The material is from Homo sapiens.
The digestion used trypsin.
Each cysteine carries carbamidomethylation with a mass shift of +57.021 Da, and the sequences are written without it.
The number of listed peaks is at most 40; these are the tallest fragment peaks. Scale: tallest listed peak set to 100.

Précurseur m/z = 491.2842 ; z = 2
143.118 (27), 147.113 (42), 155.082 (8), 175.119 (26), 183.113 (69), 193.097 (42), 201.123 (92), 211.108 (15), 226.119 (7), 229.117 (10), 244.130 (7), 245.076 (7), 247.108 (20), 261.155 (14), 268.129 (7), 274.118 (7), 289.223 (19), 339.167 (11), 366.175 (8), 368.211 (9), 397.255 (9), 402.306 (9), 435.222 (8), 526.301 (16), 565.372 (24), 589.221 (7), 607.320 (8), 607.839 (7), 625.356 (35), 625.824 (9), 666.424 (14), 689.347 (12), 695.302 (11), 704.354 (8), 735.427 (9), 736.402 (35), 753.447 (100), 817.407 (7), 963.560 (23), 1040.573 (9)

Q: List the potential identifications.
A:
1. EVSTYIK(+14.02)K: 0.85
2. anything else: 0.15

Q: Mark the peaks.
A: 147.11 = y1; 201.12 = a2; 211.11 = b2-H2O; 229.12 = b2; 289.22 = y2; 402.31 = y3; 565.37 = y4; 666.42 = y5; 735.43 = y6-H2O; 753.45 = y6

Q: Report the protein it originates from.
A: Elongation factor 1-alpha 1 (EEF1A1, P68104), residues 173 to 180; number of other genes with the same peptide: 1.